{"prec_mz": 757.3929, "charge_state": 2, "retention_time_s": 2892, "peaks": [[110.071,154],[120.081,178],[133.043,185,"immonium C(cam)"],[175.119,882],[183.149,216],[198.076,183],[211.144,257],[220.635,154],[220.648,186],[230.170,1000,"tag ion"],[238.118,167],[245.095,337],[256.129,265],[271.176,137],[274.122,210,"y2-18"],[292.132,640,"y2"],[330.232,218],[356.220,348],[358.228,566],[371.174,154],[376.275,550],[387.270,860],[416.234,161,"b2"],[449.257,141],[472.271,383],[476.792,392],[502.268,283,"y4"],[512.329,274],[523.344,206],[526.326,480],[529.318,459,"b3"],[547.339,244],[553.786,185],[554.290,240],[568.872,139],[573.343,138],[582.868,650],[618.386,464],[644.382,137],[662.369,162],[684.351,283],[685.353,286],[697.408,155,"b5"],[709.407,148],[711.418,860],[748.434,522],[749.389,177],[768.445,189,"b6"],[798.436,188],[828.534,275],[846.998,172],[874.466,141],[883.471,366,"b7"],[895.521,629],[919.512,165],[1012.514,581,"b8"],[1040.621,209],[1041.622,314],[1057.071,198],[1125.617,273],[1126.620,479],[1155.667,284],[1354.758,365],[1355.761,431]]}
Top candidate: [TMT6plex]-GELPAADEPLC[Carbamidomethyl]L, high
Molecular formula: C63[13C]4H109N14[15N]O22S
Precursor mass error: +1.0 ppm
Bond coverage: 7 of 11
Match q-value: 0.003
Observed mass: 1512.771 Da
Cleavage: one end was not made by the enzyme
Residues whose order the peaks leave open: G1-E2, P4-A5, P9-L10, C11-L12

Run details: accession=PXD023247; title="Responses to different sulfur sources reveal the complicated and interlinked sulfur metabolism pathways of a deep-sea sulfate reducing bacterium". The specimen is from Oceanidesulfovibrio marinus. Sample details: run type: fraction series; strain: CS1; material: cells. Enzyme used for proteolysis: trypsin. Instrument: Q Exactive Plus, HCD.